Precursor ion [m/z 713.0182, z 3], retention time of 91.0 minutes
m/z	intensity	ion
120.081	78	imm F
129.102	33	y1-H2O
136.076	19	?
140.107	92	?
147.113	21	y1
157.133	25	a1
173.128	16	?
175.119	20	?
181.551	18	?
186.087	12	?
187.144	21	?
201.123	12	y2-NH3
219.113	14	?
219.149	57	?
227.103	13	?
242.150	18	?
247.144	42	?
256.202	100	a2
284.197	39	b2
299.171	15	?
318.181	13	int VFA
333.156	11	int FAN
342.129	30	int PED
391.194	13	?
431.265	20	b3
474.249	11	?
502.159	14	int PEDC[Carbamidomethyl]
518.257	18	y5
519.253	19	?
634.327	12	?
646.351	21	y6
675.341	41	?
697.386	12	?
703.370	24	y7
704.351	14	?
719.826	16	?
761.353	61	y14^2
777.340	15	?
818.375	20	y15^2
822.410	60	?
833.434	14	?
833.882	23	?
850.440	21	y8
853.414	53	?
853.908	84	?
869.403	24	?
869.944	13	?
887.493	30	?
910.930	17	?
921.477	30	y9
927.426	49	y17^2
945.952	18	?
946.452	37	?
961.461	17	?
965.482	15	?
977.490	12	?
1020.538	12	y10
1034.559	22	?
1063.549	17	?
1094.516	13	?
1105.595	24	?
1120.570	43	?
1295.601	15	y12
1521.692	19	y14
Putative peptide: K[Propionyl]VFANPEDC[Carbamidomethyl]VAFGKGENAK
Confidence in the match: fairly confident
Other candidates: n/a
Monoisotopic mass: 2136.0310 Da
Precursor mass error: +0.8 ppm
Backbone bonds with an ion: 12 of 18
Species: Homo sapiens
Measured neutral mass: 2136.033 Da
Stretches of unproven order: K1-V2, P6-E7, D8-C9, G15-A18

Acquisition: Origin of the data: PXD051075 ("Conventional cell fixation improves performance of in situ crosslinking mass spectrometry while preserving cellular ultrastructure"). The study's record names Escherichia coli and Homo sapiens. Experimental condition: strain: A549; material: cells; treatment: 4% formaldehyde fixation; dose: 1 mM labeling reagent; time: 30 min labeling; medium: Ham's F-12K with 10% FBS. Proteins were cut into peptides with trypsin. The instrument was Orbitrap Eclipse, and the fragmentation method was HCD.